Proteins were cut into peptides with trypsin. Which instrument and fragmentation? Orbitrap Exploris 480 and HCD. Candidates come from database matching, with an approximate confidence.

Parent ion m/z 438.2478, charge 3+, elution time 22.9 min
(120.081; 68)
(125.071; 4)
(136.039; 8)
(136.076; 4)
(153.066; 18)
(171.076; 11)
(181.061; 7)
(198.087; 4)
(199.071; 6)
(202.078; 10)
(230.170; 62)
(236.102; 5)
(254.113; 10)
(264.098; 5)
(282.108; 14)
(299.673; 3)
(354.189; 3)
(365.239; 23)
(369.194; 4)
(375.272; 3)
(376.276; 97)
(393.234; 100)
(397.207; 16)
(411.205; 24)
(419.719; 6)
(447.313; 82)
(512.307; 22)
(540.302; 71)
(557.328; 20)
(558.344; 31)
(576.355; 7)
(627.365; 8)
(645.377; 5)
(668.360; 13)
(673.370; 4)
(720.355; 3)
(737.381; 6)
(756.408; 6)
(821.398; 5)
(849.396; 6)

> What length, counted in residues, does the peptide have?
7 residues.

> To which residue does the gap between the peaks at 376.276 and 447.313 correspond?
The interval measures 71.037 and matches alanine (A), residue mass 71.037.

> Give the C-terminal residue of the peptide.
Residue: lysine (K).

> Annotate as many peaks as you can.
120.08 [imm F] | 136.08 [imm Y] | 171.08 [int(S[Dehydrated]E-CO)] | 181.06 [int(S[Dehydrated]E-H2O)] | 198.09 [int(QS[Dehydrated])] | 199.07 [int(S[Dehydrated]E)] | 230.17 [intact tag] | 365.24 [a1+] | 376.28 [y1+] | 393.23 [b1+] | 447.31 [y2+] | 512.31 [a2+] | 540.30 [b2+] | 558.34 [y3-H2O+] | 576.36 [y3+] | 627.37 [y4-H2O+] | 645.38 [y4+] | 668.36 [b3+] | 720.36 [b4-NH3+] | 737.38 [b4+] | 756.41 [y5-NH3+] | 849.40 [b5-NH3+]

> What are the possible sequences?
[TMT6plex]-YFQS[Dehydrated]EAK[TMT6plex]
Confidence in the match: 0.90